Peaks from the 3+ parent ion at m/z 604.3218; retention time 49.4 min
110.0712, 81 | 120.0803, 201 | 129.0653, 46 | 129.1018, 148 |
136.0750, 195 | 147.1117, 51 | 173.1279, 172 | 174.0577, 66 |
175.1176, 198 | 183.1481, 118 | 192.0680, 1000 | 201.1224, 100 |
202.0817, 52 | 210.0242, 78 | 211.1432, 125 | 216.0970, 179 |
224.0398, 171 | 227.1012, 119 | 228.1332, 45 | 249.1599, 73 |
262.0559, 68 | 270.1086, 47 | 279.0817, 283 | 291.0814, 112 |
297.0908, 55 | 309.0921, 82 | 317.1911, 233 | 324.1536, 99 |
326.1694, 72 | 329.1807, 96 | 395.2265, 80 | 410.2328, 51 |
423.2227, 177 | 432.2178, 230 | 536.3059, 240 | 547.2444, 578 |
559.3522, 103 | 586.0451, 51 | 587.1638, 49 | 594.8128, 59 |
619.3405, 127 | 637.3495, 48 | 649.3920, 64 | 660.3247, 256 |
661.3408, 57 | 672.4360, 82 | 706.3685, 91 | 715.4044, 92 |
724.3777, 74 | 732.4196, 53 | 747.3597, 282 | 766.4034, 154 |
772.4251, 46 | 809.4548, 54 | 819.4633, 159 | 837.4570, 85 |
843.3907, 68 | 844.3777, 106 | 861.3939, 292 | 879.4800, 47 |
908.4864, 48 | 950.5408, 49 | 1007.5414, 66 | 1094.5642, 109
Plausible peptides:
1) IPPEVLTSLNSIDDAAR	99%
Monoisotopic mass: 1809.9472 Da
Mass error: -2.0 ppm
Cleavages seen: 11 of 16
Order taken from the database: I1-P2, P3-V5, T7-S8
Assigned peaks:
110.0712, 81 ? | 120.0803, 201 ? | 129.0653, 46 ? | 129.1018, 148 ? |
136.0750, 195 ? | 147.1117, 51 ? | 173.1279, 172 ? | 174.0577, 66 ? |
175.1176, 198 y1 | 183.1481, 118 a2 | 192.0680, 1000 ? | 201.1224, 100 ? |
202.0817, 52 ? | 210.0242, 78 ? | 211.1432, 125 b2 | 216.0970, 179 ? |
224.0398, 171 ? | 227.1012, 119 ? | 228.1332, 45 ? | 249.1599, 73 ? |
262.0559, 68 ? | 270.1086, 47 ? | 279.0817, 283 ? | 291.0814, 112 ? |
297.0908, 55 ? | 309.0921, 82 ? | 317.1911, 233 y3 | 324.1536, 99 PPE internal |
326.1694, 72 PEV internal | 329.1807, 96 ? | 395.2265, 80 ? | 410.2328, 51 ? |
423.2227, 177 PPEV internal | 432.2178, 230 y4 | 536.3059, 240 b5 | 547.2444, 578 y5 |
559.3522, 103 ? | 586.0451, 51 ? | 587.1638, 49 ? | 594.8128, 59 ? |
619.3405, 127 ? | 637.3495, 48 PPEVLT internal | 649.3920, 64 b6 | 660.3247, 256 y6 |
661.3408, 57 ? | 672.4360, 82 ? | 706.3685, 91 ? | 715.4044, 92 ? |
724.3777, 74 ? | 732.4196, 53 b7-H2O | 747.3597, 282 y7 | 766.4034, 154 ? |
772.4251, 46 ? | 809.4548, 54 ? | 819.4633, 159 b8-H2O | 837.4570, 85 b8 |
843.3907, 68 y8-H2O | 844.3777, 106 y8-NH3 | 861.3939, 292 y8 | 879.4800, 47 ? |
908.4864, 48 ? | 950.5408, 49 b9 | 1007.5414, 66 ? | 1094.5642, 109 ?

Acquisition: Enzyme: trypsin. Instrument for these spectra: Q Exactive HF.